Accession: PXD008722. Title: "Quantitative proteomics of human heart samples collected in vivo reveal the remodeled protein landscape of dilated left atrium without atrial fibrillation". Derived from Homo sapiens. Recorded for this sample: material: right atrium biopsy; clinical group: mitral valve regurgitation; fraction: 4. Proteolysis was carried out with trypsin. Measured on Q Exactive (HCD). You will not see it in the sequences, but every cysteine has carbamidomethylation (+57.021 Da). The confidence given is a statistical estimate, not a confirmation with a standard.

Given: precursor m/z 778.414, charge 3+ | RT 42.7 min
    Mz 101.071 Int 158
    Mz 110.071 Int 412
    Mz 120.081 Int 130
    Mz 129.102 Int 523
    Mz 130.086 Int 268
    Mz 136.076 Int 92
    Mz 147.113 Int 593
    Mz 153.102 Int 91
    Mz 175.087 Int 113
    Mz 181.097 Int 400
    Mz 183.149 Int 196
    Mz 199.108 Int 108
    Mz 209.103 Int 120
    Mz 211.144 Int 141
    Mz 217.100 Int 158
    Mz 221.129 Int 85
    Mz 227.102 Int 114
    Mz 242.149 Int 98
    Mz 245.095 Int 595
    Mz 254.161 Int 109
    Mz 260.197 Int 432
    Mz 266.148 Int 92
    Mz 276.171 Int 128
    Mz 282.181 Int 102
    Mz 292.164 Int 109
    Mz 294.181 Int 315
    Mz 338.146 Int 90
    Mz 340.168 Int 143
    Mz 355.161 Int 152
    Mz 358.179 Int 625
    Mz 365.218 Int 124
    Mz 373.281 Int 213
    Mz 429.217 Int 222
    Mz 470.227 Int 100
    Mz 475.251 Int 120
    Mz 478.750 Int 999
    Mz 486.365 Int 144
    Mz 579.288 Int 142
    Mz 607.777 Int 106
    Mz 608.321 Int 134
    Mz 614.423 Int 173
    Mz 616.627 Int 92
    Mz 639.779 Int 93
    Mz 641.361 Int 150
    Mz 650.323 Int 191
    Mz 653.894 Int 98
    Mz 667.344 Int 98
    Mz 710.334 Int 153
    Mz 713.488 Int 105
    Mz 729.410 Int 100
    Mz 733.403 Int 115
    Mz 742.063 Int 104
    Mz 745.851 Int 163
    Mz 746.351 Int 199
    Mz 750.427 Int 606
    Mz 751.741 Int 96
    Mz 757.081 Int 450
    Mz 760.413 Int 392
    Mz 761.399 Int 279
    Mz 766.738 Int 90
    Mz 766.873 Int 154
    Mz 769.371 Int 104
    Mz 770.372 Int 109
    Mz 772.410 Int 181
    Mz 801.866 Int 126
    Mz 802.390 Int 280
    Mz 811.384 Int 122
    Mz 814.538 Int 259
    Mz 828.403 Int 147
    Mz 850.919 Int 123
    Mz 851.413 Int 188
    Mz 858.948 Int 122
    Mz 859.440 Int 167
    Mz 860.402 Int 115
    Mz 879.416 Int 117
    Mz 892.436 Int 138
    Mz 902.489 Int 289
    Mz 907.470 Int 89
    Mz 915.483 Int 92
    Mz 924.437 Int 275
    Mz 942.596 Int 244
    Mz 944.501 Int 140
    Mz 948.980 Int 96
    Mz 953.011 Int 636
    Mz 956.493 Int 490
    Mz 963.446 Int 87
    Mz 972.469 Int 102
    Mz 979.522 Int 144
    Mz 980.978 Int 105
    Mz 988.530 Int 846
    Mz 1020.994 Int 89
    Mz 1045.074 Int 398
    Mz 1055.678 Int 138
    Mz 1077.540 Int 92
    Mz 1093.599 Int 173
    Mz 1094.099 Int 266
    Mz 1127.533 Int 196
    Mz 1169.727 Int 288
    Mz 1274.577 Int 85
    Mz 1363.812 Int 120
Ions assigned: 101.071 [Q immonium]; 110.071 [H immonium]; 129.102 [y1-H2O]; 130.086 [y1-NH3]; 147.113 [y1]; 181.097 [b2-CH4SO]; 183.149 [internal-PL-CO]; 211.144 [internal-PL]; 217.100 [a2]; 242.149 [internal-LQ]; 245.095 [b2]; 260.197 [y2]; 282.181 [internal-PLA]; 294.181 [b3-CH4SO]; 340.168 [b3-H2O]; 358.179 [b3]; 365.218 [b4-CH4SO]; 373.281 [y3]; 429.217 [b4]; 486.365 [y4]; 614.423 [y5]; 639.779 [b12++]; 653.894 [y11++]; 713.488 [y6]; 757.081 [p-CH4SO+++]; 769.371 [b8-CH4SO]; 772.410 [p-H2O+++]; 801.866 [b15-H2O++]; 814.538 [y7]; 860.402 [b16++]; 902.489 [y16++]; 924.437 [b17++]; 942.596 [y8]; 944.501 [y17-NH3++]; 953.011 [y17++]; 963.446 [b10-CH4SO]; 972.469 [b18-NH3++]; 979.522 [y18-H2O++]; 980.978 [b18++]; 988.530 [y18++]; 1045.074 [y19++]; 1055.678 [y9]; 1093.599 [y20++]; 1094.099 [y20++ iso1]; 1169.727 [y10]; 1363.812 [y12]
Call: M[Oxidation]PLATSTDHGHNLQTVQLLIK (99%)
Formula: C101H169N29O32S
Monoisotopic mass: 2332.2209 Da
Share of listed intensity explained: 57%
From protein: Spectrin beta chain, non-erythrocytic 1 (SPTBN1, Q01082)
Species: Homo sapiens
Precursor neutral mass: 2332.220 Da